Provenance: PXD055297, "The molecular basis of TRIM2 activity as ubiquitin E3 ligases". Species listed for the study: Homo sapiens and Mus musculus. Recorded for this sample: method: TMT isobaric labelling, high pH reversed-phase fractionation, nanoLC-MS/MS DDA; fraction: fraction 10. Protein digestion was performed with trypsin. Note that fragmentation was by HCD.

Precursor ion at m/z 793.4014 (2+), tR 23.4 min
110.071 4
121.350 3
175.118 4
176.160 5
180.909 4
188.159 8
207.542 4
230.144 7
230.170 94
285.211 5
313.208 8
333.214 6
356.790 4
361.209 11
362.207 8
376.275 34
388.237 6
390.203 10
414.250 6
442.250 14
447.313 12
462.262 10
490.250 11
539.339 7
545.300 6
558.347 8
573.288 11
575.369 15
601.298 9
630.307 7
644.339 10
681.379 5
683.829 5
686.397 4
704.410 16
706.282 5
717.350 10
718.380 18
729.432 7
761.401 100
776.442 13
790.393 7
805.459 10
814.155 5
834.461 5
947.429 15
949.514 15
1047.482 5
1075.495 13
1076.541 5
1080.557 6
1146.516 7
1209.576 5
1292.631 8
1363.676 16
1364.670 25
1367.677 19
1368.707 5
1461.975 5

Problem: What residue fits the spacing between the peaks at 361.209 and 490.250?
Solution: gap=129.041; residue=glutamate (E); residue mass=129.043

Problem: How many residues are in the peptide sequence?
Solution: Number of residues: 10.

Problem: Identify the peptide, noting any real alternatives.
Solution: [TMT6plex]-MEM[Oxidation]GSTEQAK[TMT6plex]
P(correct): 90%
Could also be: [TMT6plex]-M[Oxidation]EMGSTEQAK[TMT6plex], 5%
Too few site-determining ions to place the modification firmly.

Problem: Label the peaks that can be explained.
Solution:
230.170,tag ion
333.214,a1
361.209,b1
376.275,y1
447.313,y2
462.262,a2
490.250,b2
558.347,y3-NH3
573.288,b3-CH4SO
575.369,y3
630.307,b4-CH4SO
686.397,y4-H2O
704.410,y4
761.401,precursor-CH4SO 2+
805.459,y5
947.429,b7-CH4SO
949.514,y7
1075.495,b8-CH4SO

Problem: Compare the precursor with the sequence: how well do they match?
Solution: Since the calculated m/z is 793.4019, the error works out to -0.7 ppm.

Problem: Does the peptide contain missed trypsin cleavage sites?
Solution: Zero.

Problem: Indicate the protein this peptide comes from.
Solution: Chromosome alignment-maintaining phosphoprotein 1 (Champ1, Q8K327, Mus musculus), residues 661 to 670.